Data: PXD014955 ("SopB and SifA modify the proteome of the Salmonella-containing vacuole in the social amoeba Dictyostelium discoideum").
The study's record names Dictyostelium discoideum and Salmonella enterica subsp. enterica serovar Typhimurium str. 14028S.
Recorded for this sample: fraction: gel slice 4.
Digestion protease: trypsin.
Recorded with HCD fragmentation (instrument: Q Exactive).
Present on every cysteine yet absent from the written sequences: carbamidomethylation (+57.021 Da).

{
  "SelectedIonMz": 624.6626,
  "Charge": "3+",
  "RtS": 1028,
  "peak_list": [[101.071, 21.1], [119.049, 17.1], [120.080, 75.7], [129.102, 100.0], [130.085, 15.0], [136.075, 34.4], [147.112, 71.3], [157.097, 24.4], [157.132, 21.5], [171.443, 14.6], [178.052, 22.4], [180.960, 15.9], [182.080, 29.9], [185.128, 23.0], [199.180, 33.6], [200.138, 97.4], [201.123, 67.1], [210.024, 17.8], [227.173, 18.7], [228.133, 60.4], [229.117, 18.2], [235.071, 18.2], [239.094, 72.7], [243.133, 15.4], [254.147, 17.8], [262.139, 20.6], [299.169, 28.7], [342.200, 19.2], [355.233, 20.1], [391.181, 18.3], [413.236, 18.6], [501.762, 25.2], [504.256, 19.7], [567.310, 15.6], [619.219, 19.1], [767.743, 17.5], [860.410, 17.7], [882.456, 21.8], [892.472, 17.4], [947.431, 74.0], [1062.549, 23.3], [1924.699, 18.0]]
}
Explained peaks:
101.071,imm. Q
129.102,y1-H2O
130.085,y1-NH3
147.112,y1
200.138,a2
228.133,b2
262.139,y2
299.169,b3
342.200,int. IDI
391.181,y3
413.236,int. AIDI
504.256,y4
567.310,b6-NH3
860.410,y7
947.431,y8
Proposed sequence: NLALTAIDISNNQIEDK, 0.99
Modifications: none; Monoisotopic mass: 1870.9636 Da; Mass error: +1.3 ppm; Matched intensity: 45%; Backbone bonds with an ion: 8 of 16; Stretches of unproven order: N1-L2, L4-I9, N11-Q13